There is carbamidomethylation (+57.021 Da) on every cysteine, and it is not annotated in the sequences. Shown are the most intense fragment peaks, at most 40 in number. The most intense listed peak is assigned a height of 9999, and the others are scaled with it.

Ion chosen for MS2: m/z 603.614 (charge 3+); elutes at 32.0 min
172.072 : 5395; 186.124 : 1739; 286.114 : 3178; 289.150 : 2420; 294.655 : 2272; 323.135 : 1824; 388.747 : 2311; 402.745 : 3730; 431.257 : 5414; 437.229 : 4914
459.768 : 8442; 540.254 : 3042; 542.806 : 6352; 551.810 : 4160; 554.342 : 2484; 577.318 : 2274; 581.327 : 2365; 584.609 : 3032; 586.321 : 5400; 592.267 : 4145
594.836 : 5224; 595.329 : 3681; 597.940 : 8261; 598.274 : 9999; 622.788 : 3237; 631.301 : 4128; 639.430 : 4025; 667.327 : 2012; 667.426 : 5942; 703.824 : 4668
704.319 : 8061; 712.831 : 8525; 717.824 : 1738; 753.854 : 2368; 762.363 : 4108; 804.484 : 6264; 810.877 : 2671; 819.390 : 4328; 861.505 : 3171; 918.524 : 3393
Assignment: GNNVYCLDRECRPR
How sure: 90%
Chemical formula: C72H117N27O24S2
Calculated mass: 1807.8206 Da
Explained intensity: 46%
Protein's organism: Homo sapiens
Measured neutral mass: 1807.820 Da
Peak identities: p-NH3+++ iso1 598.274, y10++ 712.831, p-NH3+++ 597.940, y10-NH3++ 704.319, b2 172.072, y6++ 437.229, y10-H2O++ 703.824, y12++ 819.390, y9++ 631.301, y11++ 762.363, y9-NH3++ 622.788, b3 286.114, y13+++ 584.609, y12-NH3++ 810.877, y11-NH3++ 753.854, y4++ 294.655

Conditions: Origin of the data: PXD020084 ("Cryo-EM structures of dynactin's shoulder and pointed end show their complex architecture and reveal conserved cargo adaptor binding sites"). Sample: Homo sapiens. Recorded for this sample: run type: fraction series; material: purified dynactin complex from brain; treatment: BS3 crosslinking; dose: 1.5 mM BS3; time: 2 hours crosslinking at 4 °C; extract: strong cation exchange crosslink enrichment; fraction: SCX fractions 22-23. The sample was digested using trypsin. Acquisition instrument: Orbitrap Fusion Lumos.